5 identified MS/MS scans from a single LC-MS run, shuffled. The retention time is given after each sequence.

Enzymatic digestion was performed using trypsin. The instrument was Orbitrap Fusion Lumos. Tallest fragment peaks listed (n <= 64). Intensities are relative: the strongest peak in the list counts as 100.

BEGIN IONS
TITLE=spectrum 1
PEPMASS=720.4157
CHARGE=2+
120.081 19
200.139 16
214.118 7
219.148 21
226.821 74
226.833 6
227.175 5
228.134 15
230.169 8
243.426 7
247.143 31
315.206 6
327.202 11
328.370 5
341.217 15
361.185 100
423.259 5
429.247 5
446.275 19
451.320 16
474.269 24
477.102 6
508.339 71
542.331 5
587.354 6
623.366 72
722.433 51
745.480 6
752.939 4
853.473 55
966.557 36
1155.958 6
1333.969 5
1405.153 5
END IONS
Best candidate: FVNILMVDGK[+304.2071]
Reliability: firm
Fragment assignments: [(451.320, "y1"), (508.339, "y2"), (623.366, "y3"), (722.433, "y4"), (853.473, "y5"), (966.557, "y6"), (247.143, "b2"), (361.185, "b3"), (474.269, "b4"), (587.354, "b5"), (219.148, "a2"), (446.275, "a4"), (200.139, "int. NI-CO"), (214.118, "int. VN"), (227.175, "int. IL"), (228.134, "int. NI"), (327.202, "int. VNI"), (341.217, "int. NIL"), (120.081, "Imm-F")]
RT: 80.0 min

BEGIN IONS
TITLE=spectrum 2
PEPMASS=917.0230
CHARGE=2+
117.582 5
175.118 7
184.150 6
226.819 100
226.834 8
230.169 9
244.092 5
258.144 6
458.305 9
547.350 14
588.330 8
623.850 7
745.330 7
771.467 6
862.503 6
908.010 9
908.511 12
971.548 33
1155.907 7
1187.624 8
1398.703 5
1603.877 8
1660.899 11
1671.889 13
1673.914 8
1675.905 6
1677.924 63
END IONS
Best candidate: NK[+304.2071]VTDAEIAEVLAR
Reliability: firm
Fragment assignments: [(175.118, "y1"), (458.305, "y4"), (771.467, "y7"), (971.548, "y9"), (1187.624, "y11"), (547.350, "b2"), (588.330, "b8^2"), (623.850, "b9^2"), (908.010, "parent-H2O^2"), (908.511, "parent-NH3^2")]
RT: 66.8 min

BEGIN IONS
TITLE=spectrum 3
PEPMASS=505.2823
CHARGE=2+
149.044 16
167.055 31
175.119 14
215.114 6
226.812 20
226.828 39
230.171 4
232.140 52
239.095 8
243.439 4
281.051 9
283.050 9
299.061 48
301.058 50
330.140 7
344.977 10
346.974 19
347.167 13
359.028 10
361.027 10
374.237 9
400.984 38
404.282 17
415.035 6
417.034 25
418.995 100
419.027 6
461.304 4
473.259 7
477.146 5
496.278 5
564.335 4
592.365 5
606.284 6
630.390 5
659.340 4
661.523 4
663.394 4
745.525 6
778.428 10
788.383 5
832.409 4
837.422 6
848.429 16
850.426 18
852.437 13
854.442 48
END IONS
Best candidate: [+304.2071]-VSTAN[+0.9840]GR
Reliability: firm
Fragment assignments: [(175.119, "y1"), (232.140, "y2"), (347.167, "y3"), (606.284, "y6"), (404.282, "b1"), (592.365, "b3"), (663.394, "b4"), (778.428, "b5"), (215.114, "y2-NH3"), (330.140, "y3-NH3"), (496.278, "parent-H2O^2")]
RT: 26.9 min

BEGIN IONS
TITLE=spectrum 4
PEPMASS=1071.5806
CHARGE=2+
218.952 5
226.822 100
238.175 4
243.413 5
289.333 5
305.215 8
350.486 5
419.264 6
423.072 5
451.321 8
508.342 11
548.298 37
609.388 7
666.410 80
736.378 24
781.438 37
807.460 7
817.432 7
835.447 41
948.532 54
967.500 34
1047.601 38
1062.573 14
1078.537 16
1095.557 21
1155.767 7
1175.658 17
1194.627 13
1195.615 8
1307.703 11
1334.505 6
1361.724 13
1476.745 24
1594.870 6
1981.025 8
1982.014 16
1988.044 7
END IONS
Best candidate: [+304.2071]-GADSTVLVQGEN[+0.9840]GTGK[+304.2071]
Reliability: firm
Fragment assignments: [(451.321, "y1"), (508.342, "y2"), (609.388, "y3"), (666.410, "y4"), (781.438, "y5"), (967.500, "y7"), (1095.557, "y8"), (1194.627, "y9"), (1307.703, "y10"), (1594.870, "y13"), (548.298, "b3"), (736.378, "b5"), (835.447, "b6"), (948.532, "b7"), (1047.601, "b8"), (1175.658, "b9"), (1361.724, "b11"), (1476.745, "b12"), (1078.537, "y8-NH3"), (817.432, "b6-H2O"), (1062.573, "parent-H2O^2"), (305.215, "intact tag")]
RT: 52.7 min

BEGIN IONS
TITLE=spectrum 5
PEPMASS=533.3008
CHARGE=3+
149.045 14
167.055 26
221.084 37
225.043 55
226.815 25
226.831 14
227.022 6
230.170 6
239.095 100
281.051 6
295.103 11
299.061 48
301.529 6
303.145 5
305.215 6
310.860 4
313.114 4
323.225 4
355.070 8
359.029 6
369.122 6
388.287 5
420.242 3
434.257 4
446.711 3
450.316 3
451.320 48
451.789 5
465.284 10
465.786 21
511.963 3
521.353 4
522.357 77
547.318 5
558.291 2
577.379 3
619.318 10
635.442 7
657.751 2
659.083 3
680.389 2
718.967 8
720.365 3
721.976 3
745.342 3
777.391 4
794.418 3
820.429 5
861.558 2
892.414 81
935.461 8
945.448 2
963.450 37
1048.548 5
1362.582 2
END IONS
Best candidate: YRLGETGDAIAK[+304.2071]
Reliability: firm
Fragment assignments: [(451.320, "y1"), (522.357, "y2"), (635.442, "y3"), (619.318, "b5"), (720.365, "b6"), (777.391, "b7"), (892.414, "b8"), (446.711, "b8^2"), (963.450, "b9"), (303.145, "b2-NH3"), (945.448, "b9-H2O"), (935.461, "a9"), (305.215, "intact tag")]
RT: 47.6 min